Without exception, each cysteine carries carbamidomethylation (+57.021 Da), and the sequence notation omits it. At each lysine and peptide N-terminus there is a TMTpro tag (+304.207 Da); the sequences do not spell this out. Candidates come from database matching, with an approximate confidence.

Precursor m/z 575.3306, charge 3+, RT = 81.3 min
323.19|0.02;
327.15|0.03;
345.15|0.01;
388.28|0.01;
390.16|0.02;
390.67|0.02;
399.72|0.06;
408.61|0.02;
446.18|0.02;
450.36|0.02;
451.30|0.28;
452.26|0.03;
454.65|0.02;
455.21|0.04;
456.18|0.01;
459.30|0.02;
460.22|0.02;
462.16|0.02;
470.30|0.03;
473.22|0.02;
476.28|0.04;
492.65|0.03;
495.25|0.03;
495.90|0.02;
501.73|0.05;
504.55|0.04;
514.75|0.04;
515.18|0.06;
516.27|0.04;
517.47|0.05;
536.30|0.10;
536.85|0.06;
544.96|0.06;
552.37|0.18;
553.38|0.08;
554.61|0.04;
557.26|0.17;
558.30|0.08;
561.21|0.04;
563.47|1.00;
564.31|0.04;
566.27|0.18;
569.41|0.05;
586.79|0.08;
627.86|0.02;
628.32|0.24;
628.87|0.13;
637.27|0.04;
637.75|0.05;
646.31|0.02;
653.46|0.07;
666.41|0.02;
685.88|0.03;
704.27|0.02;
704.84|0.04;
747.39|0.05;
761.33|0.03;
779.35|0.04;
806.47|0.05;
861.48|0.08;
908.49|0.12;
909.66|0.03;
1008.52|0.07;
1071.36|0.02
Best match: VFDIEYTTK
Posterior probability: 99%
Monoisotopic mass: 1722.9689 Da
Bond coverage: 6 of 8
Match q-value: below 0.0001
Observed mass: 1722.970 Da
Annotation:
mz,ion
451.30,y1
628.32,b8-H2O^2+
552.37,y2
908.49,b5
536.30,b6^2+
586.79,b7^2+
553.38,y2 isotope
653.46,y3
779.35,b4
452.26,y1 isotope
909.66,b5 isotope
666.41,b3

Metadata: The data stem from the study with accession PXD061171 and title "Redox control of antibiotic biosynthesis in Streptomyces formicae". In terms of species, the sample is from Streptomyces formicae. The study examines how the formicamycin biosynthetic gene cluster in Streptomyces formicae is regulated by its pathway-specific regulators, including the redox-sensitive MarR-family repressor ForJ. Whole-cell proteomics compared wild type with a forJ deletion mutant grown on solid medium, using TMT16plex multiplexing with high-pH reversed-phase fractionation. Recorded for this sample: material: whole-cell biomass; medium: SFM agar; time: 5 days growth. Cleaved with trypsin. Instrument and fragmentation method: Orbitrap Eclipse, CID. Fragment masses are of low resolution, good to about 0.5 m/z.